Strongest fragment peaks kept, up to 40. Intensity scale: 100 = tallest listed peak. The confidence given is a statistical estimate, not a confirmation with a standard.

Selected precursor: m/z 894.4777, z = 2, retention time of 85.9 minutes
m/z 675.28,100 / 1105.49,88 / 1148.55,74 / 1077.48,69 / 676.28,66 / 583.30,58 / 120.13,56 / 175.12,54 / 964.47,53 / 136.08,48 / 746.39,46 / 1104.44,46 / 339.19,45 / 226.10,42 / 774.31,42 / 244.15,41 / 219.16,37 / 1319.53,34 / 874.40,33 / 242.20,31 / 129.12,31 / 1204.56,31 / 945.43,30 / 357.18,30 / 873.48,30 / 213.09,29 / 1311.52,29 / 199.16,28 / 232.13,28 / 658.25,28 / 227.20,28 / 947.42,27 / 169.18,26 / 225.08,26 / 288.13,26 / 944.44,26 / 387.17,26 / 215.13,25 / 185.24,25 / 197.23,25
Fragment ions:
175.12	y1
232.13	y2
675.28	y7
774.31	y8
873.48	y9
944.44	y10
1104.44	y11
244.15	b3
357.18	b4
215.13	y2-NH3
658.25	y7-NH3
226.10	b3-H2O
339.19	b4-H2O
120.13	Imm-F
Suggested sequence: AATLLDVC[Carbamidomethyl]AVVPAAGFGR - almost certain, 99%
Mods: carbamidomethylation on C8
Calculated mass: 1786.9400 Da
Precursor error: +0.5 ppm
Cleavages seen: 9 of 17

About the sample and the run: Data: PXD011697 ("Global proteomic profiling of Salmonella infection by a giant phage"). The biological material was derived from Salmonella phage SPN3US. Proteolysis was carried out with trypsin. The data come from Orbitrap Fusion Lumos. Low-resolution MS/MS; allow 0.5 m/z on fragment masses.